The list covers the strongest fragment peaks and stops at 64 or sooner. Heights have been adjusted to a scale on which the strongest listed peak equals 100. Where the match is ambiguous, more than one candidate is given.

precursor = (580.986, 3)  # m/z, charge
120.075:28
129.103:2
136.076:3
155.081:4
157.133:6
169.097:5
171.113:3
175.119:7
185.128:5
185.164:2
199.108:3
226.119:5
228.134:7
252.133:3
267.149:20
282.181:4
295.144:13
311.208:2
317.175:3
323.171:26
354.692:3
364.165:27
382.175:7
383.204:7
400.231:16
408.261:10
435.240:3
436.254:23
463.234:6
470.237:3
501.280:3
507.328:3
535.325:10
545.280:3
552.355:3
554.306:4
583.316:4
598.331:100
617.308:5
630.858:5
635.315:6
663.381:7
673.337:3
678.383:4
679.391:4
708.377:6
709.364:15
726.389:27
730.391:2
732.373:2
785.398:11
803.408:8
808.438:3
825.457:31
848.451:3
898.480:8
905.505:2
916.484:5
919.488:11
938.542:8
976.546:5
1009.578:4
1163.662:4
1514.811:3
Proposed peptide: FFSVPGPAIVQPTPQR (0.99)
PTMs: none | Formula: C82H125N21O21 | Calculated monoisotopic mass: 1739.9359 Da | Source protein: Luciferase-like domain-containing protein (SMACR_08553, A0A8S9A1G6) | Taxon: Sordaria macrospora
Explained peaks:
y1 175.119
y3 400.231
y4 501.280
y5 598.331
y6 726.389
y7 825.457
y8 938.542
y9 1009.578
y11 1163.662
y12 2+ 630.858
b2 295.144
b3 382.175
b6 635.315
b7 732.373
b8 803.408
b9 916.484
y3-NH3 383.204
y6-H2O 708.377
y6-NH3 709.364
y6-H2O 2+ 354.692
y7-NH3 808.438
b3-H2O 364.165
b4-H2O 463.234
b6-H2O 617.308
b8-H2O 785.398
b9-H2O 898.480
a2 267.149
int(PG) 155.081
int(AI-CO) 157.133
int(PA) 169.097
int(PT-CO) 171.113
int(AI) 185.128
int(PT) 199.108
int(QP) 226.119
int(VQ) 228.134
int(PGP) 252.133
int(PAI) 282.181
int(PGPA) 323.171
int(PGPAI) 436.254
int(PGPAIV) 535.325

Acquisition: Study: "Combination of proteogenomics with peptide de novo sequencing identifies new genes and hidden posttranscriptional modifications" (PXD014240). In terms of species, the sample is from Sordaria macrospora. Experimental condition: strain: R19027 (wild type); genotype: wild type; genome: PRJNA391581; material: mycelium; time: 7 days; medium: BMM liquid medium; method: trypsin digestion, pH 8. Proteins were cut into peptides with trypsin.